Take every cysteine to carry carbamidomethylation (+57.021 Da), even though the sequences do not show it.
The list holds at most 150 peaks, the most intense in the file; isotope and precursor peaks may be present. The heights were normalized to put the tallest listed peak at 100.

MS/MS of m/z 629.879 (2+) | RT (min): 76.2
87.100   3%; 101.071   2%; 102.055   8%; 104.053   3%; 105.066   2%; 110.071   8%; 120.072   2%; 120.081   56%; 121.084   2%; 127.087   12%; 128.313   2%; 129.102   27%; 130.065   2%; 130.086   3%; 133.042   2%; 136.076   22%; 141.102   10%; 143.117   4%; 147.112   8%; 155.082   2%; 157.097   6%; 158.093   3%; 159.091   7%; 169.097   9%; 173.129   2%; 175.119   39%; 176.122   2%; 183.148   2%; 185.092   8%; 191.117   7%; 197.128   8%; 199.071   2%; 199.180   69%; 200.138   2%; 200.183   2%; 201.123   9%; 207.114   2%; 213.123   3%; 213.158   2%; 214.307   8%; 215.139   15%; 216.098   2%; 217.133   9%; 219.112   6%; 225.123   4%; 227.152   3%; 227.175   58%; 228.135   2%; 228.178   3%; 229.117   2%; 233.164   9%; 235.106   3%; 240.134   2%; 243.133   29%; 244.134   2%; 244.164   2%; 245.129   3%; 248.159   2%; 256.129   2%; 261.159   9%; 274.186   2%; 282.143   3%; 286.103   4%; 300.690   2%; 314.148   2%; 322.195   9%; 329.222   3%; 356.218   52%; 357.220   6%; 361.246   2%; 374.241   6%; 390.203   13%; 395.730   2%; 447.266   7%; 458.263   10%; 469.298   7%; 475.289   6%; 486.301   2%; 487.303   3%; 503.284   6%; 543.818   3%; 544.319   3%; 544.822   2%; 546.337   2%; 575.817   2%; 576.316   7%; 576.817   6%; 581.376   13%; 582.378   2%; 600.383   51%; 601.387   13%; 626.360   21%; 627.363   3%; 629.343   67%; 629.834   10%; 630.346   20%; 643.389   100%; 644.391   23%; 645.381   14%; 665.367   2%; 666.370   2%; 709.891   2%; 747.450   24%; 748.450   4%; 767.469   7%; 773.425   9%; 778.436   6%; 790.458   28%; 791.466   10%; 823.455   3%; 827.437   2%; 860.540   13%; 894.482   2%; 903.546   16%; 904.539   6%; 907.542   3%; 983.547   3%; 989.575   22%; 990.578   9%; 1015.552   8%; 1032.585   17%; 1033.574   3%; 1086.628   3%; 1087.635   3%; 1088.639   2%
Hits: {"LLELFPVTK[+43.0058]R": "very likely"}
Modified residues: carbamylation on K9 | Calculated mass: 1257.7445 Da | Matched intensity: 54% | Bond coverage: 7 of 9 | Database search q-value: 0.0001 | Source protein: W2 domain-containing protein (DPMN_001993, A0A9D4MLZ7) | Residues: 269-278
Ions assigned: 643.389 y5, 199.180 a2, 227.175 b2, 120.081 imm(F), 356.218 b3, 175.119 y1, 243.133 int. LE, 790.458 y6, 644.391 y5 13C, 626.360 y5-NH3, 1032.585 y8, 903.546 y7, 215.139 int. LE-CO, 390.203 int. ELF, 791.466 y6 13C, 773.425 y6-NH3, 261.159 int. LF, 322.195 y5 2+, 217.133 int. FP-CO, 201.123 int. VT, 233.164 int. LF-CO, 1015.552 y8-NH3, 102.055 imm(E), 197.128 int. PV, 447.266 y3, 469.298 b4, 503.284 int. LELF, 357.220 b3 13C, 225.123 int. LE-H2O, 245.129 int. FP, 228.178 b2 13C, 627.363 y5-NH3 13C, 158.093 y1-NH3, 121.084 imm(F) 13C, 173.129 int. VT-CO, 176.122 y1 13C, 546.337 y4, 395.730 y6 2+, 200.183 a2 13C, 244.134 int. LE 13C

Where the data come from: Species sampled: Dreissena polymorpha. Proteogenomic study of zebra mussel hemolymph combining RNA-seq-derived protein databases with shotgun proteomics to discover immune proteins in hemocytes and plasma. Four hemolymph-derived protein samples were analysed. Proteolysis was carried out with trypsin. MS instrument: Q Exactive.